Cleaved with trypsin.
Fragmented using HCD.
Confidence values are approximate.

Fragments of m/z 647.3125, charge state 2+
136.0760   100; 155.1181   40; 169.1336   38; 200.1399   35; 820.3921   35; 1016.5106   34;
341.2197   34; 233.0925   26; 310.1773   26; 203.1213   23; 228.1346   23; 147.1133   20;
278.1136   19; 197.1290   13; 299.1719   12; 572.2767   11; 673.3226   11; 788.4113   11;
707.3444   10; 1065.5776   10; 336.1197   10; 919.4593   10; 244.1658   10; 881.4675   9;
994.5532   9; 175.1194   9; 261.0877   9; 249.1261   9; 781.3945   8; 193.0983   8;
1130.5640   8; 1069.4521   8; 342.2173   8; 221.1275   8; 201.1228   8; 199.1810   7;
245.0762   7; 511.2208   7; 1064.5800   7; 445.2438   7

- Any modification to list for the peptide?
  None.

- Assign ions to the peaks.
  147.1133 y1, 310.1773 y2, 572.2767 y4, 673.3226 y5, 820.3921 y6, 919.4593 y7, 1016.5106 y8, 1130.5640 y9, 278.1136 b2, 261.0877 b2-NH3, 169.1336 int(PV-CO), 197.1290 int(PV), 221.1275 int(FT-CO), 249.1261 int(FT), 445.2438 int(PVFT), 511.2208 int(FTFD), 707.3444 int(PVFTFD), 136.0760 immonium Y

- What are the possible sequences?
  YNPVFTFDYK (prob. 0.99)

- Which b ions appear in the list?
  b2.

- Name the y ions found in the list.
  y1, y2, y4, y5, y6, y7, y8 and y9.

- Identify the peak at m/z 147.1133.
  The ion y1 accounts for m/z 147.1133: the last residue (K), charge 1+.

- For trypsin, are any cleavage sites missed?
  None present.